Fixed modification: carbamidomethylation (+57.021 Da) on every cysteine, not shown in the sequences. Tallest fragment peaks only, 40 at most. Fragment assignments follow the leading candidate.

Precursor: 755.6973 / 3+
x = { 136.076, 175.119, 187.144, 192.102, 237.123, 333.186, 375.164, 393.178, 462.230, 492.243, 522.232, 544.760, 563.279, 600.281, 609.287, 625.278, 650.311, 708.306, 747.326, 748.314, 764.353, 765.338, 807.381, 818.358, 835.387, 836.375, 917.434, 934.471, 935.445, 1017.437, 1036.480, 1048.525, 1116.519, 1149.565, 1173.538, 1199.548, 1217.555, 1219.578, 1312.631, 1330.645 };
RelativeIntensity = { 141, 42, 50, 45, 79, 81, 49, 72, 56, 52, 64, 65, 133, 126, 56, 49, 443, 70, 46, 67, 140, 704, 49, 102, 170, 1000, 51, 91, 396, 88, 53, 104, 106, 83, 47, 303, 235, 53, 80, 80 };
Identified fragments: 175.119 y1 +R | 333.186 y3 +AS | 462.230 y4 +E | 563.279 y5 +T | 650.311 y6 +S | 765.338 y7 +N[Deamidated] | 836.375 y8 +A | 935.445 y9 +V | 1048.525 y10 +I | 1149.565 y11 +T | 393.178 b3 +YTQ | 492.243 b4 +V | 1017.437 b8 | 1116.519 b9 +V | 1217.555 b10 +T | 609.287 b10 2+ | 1330.645 b11 +I | 747.326 y7-H2O | 748.314 y7-NH3 | 818.358 y8-H2O | 917.434 y9-H2O | 375.164 b3-H2O | 1199.548 b10-H2O | 600.281 b10-H2O 2+ | 1312.631 b11-H2O | 237.123 a2 | 136.076 Imm-Y
Hits: {"YTQVWSHDVTIVAN[Deamidated]STEASR": "98%"}
Modified residues: deamidation on N14
Monoisotopic mass: 2264.0709 Da
Precursor mass error: -0.4 ppm
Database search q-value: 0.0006
Precursor neutral mass: 2264.070 Da

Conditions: Proteins were proteolysed with trypsin. Instrument: Orbitrap Fusion (fragmentation by HCD).